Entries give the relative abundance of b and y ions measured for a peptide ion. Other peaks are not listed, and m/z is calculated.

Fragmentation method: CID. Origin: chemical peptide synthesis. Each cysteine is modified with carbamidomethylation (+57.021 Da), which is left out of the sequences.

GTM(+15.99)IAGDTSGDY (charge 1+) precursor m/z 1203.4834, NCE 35
419.1959 = 30 [b4] / 441.1616 = 50 [y4] / 490.2330 = 200 [b5] / 542.2093 = 70 [y5] / 547.2545 = 90 [b6]
657.2362 = 40 [y6] / 662.2814 = 270 [b7] / 714.2577 = 390 [y7] / 763.3291 = 440 [b8] / 785.2948 = 529 [y8]
850.3611 = 390 [b9] / 898.3788 = 280 [y9] / 907.3826 = 140 [b10] / 1022.4095 = 999 [b11] / 1045.4143 = 210 [y10]

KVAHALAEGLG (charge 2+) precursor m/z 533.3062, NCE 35
189.1234 = 10 [y2] / 246.1448 = 10 [y3] / 346.2161 = 10 [b7++] / 375.1874 = 20 [y4] / 410.7374 = 50 [b8++]
436.2667 = 50 [b4] / 439.2481 = 130 [b9++] / 446.2245 = 40 [y5] / 495.7902 = 999 [b10++] / 507.3038 = 40 [b5]
559.3086 = 20 [y6] / 620.3879 = 80 [b6] / 630.3457 = 20 [y7] / 691.4250 = 70 [b7] / 767.4046 = 30 [y8]
820.4676 = 80 [b8] / 838.4418 = 20 [y9] / 877.4890 = 80 [b9]

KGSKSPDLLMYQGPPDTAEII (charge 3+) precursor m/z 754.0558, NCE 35
245.1860 = 20 [y2] / 463.7689 = 10 [b9++] / 529.2892 = 40 [b10++] / 610.8208 = 30 [b11++] / 661.3403 = 20 [y6]
674.8501 = 110 [b12++] / 703.3608 = 70 [b13++] / 855.4458 = 20 [y8] / 857.9271 = 20 [b16++] / 908.4509 = 30 [b17++]
912.4673 = 30 [y9] / 943.9695 = 80 [b18++] / 994.5059 = 10 [y18++] / 1008.4908 = 999 [b19++] / 1040.5259 = 10 [y10]
1057.5710 = 10 [b10] / 1065.0328 = 509 [b20++] / 1066.5326 = 250 [y20++] / 1203.5892 = 20 [y11]

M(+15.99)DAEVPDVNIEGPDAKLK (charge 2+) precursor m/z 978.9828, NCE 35
334.1067 = 90 [b3] / 388.2918 = 20 [y3] / 459.3289 = 70 [y4] / 463.1493 = 140 [b4] / 562.2177 = 220 [b5]
574.3559 = 20 [y5] / 592.3377 = 30 [y11++] / 659.2705 = 10 [b6] / 671.4086 = 30 [y6] / 698.3776 = 60 [y13++]
728.4301 = 190 [y7] / 747.9117 = 100 [y14++] / 774.2974 = 50 [b7] / 812.4330 = 40 [y15++] / 847.9516 = 330 [y16++]
849.3880 = 50 [b16++] / 857.4727 = 90 [y8] / 873.3658 = 50 [b8] / 905.4651 = 40 [y17++] / 970.5568 = 370 [y9]
1084.5997 = 130 [y10] / 1100.4928 = 40 [b10] / 1183.6681 = 150 [y11] / 1229.5354 = 60 [b11] / 1286.5569 = 30 [b12]
1298.6951 = 40 [y12] / 1395.7478 = 999 [y13] / 1494.8163 = 90 [y14] / 1498.6366 = 70 [b14] / 1623.8589 = 30 [y15]

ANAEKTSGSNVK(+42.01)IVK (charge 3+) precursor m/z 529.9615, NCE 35
186.0873 = 90 [b2] / 246.1812 = 60 [y2] / 257.1244 = 40 [b3] / 314.7232 = 20 [y5++] / 359.2653 = 50 [y3]
371.7447 = 40 [y6++] / 386.1670 = 20 [b4] / 415.2607 = 30 [y7++] / 423.7012 = 20 [b9++] / 443.7715 = 20 [y8++]
480.7227 = 40 [b10++] / 601.8588 = 80 [y11++] / 615.3097 = 40 [b6] / 628.4392 = 80 [y5] / 666.3801 = 190 [y12++]
671.8517 = 70 [b13++] / 702.3417 = 999 [b7] / 721.3859 = 130 [b14++] / 742.4822 = 90 [y6] / 759.3632 = 80 [b8]
829.5142 = 20 [y7] / 846.3952 = 20 [b9] / 886.5356 = 10 [y8] / 960.4381 = 20 [b10]